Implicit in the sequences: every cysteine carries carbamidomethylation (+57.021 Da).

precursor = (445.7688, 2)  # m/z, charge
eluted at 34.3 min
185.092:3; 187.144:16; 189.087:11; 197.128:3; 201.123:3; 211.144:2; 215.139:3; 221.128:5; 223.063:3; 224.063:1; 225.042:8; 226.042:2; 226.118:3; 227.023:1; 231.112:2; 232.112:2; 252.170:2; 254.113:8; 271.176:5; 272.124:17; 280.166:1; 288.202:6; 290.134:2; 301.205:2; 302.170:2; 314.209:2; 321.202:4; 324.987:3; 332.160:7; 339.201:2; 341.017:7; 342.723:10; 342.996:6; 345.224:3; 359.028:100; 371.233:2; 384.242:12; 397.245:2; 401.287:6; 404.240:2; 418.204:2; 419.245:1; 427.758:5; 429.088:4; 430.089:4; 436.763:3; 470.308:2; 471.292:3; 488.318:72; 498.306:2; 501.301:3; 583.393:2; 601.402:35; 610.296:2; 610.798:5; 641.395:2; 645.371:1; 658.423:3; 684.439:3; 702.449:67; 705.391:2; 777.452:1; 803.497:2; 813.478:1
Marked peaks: {"y(2)": 288.20, "y(3)": 401.29, "y(4)": 488.32, "y(5)": 601.40, "y(5)²⁺": 301.21, "y(6)": 702.45, "y(7)": 803.50, "b(2)": 189.09, "b(3)": 290.13, "y(2)-NH3": 271.18, "y(4)-H2O": 470.31, "y(4)-NH3": 471.29, "y(5)-H2O": 583.39, "y(6)-H2O": 684.44, "y(6)-H2O²⁺": 342.72, "b(3)-H2O": 272.12, "parent-H2O²⁺": 436.76, "internal TI-CO": 187.14, "internal TI-H2O": 197.13, "internal IS": 201.12, "internal TI": 215.14, "internal TIS": 302.17, "internal ISL": 314.21}
Peptide matches: {"STTISLIR": "99%"}
Modified residues: none
Molecular formula: C38H71N11O13
Theoretical neutral mass: 889.5233 Da
Intensity explained: 54%
Protein match: ABC transporter domain-containing protein (CTHT_0043490, G0S8U8)
Residues the ladder does not order: I7-R8

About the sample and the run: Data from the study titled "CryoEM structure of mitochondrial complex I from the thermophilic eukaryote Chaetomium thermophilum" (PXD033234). Taxon: Thermochaetoides thermophila. Experimental condition: material: purified mitochondrial complex I. Peptides were produced with trypsin as the protease. The mass spectrometer used was Orbitrap Fusion Lumos, with HCD as the fragmentation method.